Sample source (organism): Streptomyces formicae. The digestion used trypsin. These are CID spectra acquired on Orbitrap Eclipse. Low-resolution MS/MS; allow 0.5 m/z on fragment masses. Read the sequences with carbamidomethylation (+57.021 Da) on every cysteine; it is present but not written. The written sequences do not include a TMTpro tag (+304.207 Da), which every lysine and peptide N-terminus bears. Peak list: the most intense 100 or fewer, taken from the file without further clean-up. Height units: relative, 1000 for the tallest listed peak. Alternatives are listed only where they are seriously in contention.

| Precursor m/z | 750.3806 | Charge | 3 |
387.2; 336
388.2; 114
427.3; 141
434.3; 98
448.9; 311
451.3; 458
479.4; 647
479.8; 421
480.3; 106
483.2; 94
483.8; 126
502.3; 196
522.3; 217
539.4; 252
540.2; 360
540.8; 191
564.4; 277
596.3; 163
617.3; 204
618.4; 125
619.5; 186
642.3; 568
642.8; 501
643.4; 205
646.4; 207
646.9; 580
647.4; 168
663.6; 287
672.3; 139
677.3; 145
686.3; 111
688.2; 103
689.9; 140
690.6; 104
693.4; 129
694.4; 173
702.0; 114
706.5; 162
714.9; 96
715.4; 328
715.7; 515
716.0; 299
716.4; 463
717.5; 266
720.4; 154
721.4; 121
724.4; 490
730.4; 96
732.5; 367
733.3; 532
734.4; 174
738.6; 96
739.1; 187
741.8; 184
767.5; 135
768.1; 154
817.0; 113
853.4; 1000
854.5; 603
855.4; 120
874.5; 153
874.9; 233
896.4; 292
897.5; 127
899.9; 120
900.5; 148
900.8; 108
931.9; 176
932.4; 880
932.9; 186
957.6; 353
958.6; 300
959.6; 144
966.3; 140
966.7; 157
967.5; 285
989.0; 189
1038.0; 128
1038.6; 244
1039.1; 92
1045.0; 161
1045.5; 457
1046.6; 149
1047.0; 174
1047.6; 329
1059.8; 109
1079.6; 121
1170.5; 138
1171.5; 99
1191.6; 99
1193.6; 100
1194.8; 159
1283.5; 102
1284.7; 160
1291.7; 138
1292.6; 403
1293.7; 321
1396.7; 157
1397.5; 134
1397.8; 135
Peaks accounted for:
387.2	y3
388.2	y3 13C
434.3	b1
483.8	y8^2
502.3	y4
540.2	y9^2
617.3	y5
642.3	b8^2
677.3	y11^2
715.4	b4-18
733.3	b4
734.4	b4 13C
767.5	b10^2
817.0	b11^2
853.4	y7
854.5	y7 13C
874.5	b12^2
896.4	b5
897.5	b5 13C
932.4	b13^2
989.0	b14^2
1038.0	b15^2
1079.6	y9
1170.5	b7
1171.5	b7 13C
1193.6	y10
1283.5	b8
1396.7	b9
1397.5	b9 13C
Likeliest peptide: EGQNYCNLLHVDDLVR (99%)
Modified residues: only the fixed ones; Chemical formula: C90[13C]7H154N26[15N]2O31S; Protein match: UDP-glucose 4-epimerase (KY5_0512, A0A291Q1C5); Position in protein: 200-215; Taxon: Streptomyces formicae; Precursor neutral mass: 2248.120 Da